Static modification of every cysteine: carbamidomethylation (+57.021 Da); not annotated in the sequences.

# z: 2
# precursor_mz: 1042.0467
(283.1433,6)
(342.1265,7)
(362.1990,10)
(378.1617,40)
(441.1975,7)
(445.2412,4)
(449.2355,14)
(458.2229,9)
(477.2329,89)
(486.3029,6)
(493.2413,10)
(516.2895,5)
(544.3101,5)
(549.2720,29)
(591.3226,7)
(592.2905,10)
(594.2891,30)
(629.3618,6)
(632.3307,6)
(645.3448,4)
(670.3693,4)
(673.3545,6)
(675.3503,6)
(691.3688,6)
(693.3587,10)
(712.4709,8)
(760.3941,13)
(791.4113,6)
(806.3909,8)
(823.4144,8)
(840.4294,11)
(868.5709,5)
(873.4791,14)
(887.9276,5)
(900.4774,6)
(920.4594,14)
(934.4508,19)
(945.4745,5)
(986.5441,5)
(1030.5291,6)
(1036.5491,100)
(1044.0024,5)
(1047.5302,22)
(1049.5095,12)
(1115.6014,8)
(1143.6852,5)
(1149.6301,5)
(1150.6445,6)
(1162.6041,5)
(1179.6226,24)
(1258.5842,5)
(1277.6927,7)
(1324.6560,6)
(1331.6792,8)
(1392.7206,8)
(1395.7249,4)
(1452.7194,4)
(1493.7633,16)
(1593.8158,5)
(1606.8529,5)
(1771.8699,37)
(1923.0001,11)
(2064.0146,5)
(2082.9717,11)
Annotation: y3 +SQK (362.1990) | y4 +M (493.2413) | y5 +T (594.2891) | y6 +V (693.3587) | y7 +F (840.4294) | y9 +PV (1036.5491) | y10 +I (1149.6301) | y11 +Q (1277.6927) | y12 +D (1392.7206) | y13 +T (1493.7633) | y14 +I (1606.8529) | b3 +DVY (378.1617) | b4 +V (477.2329) | b6 +IT (691.3688) | b7 +D (806.3909) | b8 +Q (934.4508) | b9 +I (1047.5302) | y6-H2O (675.3503) | y7-NH3 (823.4144) | b6-H2O (673.3545) | a4 (449.2355) | int. ITDQ (458.2229) | int. PVFVT (544.3101)
Candidates, best first:
- DVYVITDQIPVFVTMSQK (almost certain, 99%)
Theoretical neutral mass: 2082.0707 Da; Mass error: +3.9 ppm; Bonds covered: 12 of 17; Protein's organism: Mus musculus; Order taken from the database: D1-Y3, P10-V11, S16-K18

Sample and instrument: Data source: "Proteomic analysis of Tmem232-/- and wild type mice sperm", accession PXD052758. Species: Mus musculus. Sample conditions: material: sperm from caudal epididymis; time: 8 weeks old; multiplexed genotypes: Tmem232 knockout and wild type. The peptides result from digestion with trypsin. For these measurements the instrument was timsTOF Pro. These are deconvoluted peaks, so an ion of higher charge, the precursor included, can appear at its 1+ m/z.